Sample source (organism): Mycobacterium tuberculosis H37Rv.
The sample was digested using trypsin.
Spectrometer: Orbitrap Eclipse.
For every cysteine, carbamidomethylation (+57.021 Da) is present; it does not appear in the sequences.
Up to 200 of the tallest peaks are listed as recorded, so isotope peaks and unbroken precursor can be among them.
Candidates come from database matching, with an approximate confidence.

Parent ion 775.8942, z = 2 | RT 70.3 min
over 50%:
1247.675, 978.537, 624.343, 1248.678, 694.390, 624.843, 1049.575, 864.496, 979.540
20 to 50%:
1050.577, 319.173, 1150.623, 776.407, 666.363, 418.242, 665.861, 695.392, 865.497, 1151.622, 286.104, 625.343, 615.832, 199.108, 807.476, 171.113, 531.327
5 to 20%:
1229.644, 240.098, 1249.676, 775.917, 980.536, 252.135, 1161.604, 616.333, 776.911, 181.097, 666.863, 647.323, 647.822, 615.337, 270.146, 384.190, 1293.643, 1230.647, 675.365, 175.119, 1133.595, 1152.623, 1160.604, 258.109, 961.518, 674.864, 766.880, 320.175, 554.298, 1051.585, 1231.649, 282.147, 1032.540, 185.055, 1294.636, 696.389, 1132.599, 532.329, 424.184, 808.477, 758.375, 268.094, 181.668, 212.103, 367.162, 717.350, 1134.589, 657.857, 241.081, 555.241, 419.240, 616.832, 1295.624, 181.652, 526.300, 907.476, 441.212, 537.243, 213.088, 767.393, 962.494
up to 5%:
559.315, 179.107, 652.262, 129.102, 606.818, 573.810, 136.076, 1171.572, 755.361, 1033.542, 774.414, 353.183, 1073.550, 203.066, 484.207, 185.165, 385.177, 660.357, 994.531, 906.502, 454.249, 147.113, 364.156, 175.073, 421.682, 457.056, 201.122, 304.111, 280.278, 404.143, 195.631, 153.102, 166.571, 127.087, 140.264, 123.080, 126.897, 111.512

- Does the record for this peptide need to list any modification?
  No modifications to list.

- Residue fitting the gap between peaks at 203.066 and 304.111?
  The interval measures 101.045 and matches threonine (T), residue mass 101.048.

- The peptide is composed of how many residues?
  Peptide length = 15 residues.

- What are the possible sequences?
  1) DSTPTANGIYIVGSR (prob. 0.99)

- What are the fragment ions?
  m/z 136.076: Y immonium
m/z 171.113: int(GI)
m/z 175.073: a2
m/z 175.119: y1
m/z 181.097: int(TP-H2O)
m/z 185.055: b2-H2O
m/z 199.108: int(TP)
m/z 203.066: b2
m/z 252.135: int(PTA-H2O)
m/z 270.146: int(PTA)
m/z 286.104: b3-H2O
m/z 304.111: b3
m/z 319.173: y3
m/z 320.175: y3 13C
m/z 384.190: int(PTAN)
m/z 418.242: y4
m/z 441.212: int(PTANG)
m/z 484.207: b5-H2O
m/z 531.327: y5
m/z 532.329: y5 13C
m/z 554.298: int(PTANGI)
m/z 555.241: b6-H2O
m/z 615.337: y12-H2O++
m/z 615.832: y12-NH3++
m/z 616.333: y12-NH3++ 13C
m/z 616.832: y12-NH3++ 13C2
m/z 624.343: y12++
m/z 624.843: y12++ 13C
m/z 625.343: y12++ 13C2
m/z 665.861: y13-H2O++
m/z 666.363: y13-H2O++ 13C
m/z 666.863: y13-H2O++ 13C2
m/z 674.864: y13++
m/z 675.365: y13++ 13C
m/z 694.390: y6
m/z 695.392: y6 13C
m/z 696.389: y6 13C2
m/z 807.476: y7
m/z 808.477: y7 13C
m/z 864.496: y8
m/z 865.497: y8 13C
m/z 961.518: y9-NH3
m/z 978.537: y9
m/z 979.540: y9 13C
m/z 980.536: y9 13C2
m/z 1032.540: y10-NH3
m/z 1033.542: y10-NH3 13C
m/z 1049.575: y10
m/z 1050.577: y10 13C
m/z 1051.585: y10 13C2
m/z 1133.595: y11-NH3
m/z 1134.589: y11-NH3 13C
m/z 1150.623: y11
m/z 1151.622: y11 13C
m/z 1152.623: y11 13C2
m/z 1247.675: y12
m/z 1248.678: y12 13C
m/z 1249.676: y12 13C2

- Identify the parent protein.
  L,D-transpeptidase 2 (ldtB, I6Y9J2), residues 283 to 297.

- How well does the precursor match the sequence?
  Expected m/z 775.8941; deviation +0.1 ppm.

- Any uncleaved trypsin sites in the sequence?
  The peptide contains none.

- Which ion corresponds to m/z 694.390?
  What appears at m/z 694.390 is y6, namely the last 6 residues (YIVGSR), charge 1+.